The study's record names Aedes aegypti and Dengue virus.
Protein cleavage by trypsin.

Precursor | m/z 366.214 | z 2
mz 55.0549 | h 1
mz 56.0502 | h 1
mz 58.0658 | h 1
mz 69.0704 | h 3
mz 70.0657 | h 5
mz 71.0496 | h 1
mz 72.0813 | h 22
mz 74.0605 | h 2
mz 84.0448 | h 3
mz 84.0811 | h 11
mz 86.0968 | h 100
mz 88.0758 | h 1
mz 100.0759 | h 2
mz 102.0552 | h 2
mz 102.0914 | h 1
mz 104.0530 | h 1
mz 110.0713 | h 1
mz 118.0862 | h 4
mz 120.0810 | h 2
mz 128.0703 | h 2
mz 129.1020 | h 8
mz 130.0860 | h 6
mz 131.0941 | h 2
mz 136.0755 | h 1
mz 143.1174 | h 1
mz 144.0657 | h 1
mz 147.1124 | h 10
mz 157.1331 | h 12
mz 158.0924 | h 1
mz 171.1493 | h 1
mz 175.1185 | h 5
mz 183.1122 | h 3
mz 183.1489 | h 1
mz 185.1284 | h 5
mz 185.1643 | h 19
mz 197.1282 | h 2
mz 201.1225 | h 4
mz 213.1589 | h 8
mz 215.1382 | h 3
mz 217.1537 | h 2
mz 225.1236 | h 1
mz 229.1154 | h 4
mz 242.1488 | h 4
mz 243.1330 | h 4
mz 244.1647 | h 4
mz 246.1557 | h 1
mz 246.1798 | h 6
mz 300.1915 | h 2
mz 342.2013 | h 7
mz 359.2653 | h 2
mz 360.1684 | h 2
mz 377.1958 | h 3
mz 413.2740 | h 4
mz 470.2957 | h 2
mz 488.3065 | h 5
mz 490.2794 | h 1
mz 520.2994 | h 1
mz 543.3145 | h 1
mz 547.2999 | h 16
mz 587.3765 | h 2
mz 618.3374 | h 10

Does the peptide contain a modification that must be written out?
Nope.

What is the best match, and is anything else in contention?
LAGLMAR, probability 99%

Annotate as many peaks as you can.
{"imm(L/I)": 86.10, "imm(M)": 104.05, "a2": 157.13, "y1-NH3": 158.09, "y1": 175.12, "b2": 185.13, "b3": 242.15, "y2": 246.16, "y3-NH3": 360.17, "y3": 377.20, "y4": 490.28, "y5": 547.30, "y6": 618.34}

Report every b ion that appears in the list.
b2 and b3.